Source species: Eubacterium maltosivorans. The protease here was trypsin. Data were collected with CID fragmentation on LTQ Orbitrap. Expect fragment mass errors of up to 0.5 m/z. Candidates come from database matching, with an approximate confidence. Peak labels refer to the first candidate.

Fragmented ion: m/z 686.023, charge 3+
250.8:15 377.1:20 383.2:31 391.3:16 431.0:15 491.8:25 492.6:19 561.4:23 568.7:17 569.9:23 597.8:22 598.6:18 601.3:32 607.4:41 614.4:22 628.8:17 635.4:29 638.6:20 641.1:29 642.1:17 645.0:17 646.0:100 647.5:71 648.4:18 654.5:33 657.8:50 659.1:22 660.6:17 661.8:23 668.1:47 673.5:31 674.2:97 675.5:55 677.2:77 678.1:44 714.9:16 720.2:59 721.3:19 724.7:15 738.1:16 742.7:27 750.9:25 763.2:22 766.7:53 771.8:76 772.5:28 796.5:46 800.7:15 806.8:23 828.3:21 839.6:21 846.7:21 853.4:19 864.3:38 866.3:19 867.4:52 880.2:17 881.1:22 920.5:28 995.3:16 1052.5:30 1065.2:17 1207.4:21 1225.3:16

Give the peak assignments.
y5 at 561.4, y6 +L at 674.2, y8^2 +DA at 431.0, y12^2 at 657.8, y13^2 +N at 714.9, y14^2 +N at 771.8, y15^2 +L at 828.3, y16^2 +A at 864.3, y17^2 +I at 920.5, b8 at 839.6, b4-H2O at 383.2, b12-H2O^2 at 647.5

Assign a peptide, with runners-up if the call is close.
ESIALNNPDKNDALDVLSK
Reliability: 0.99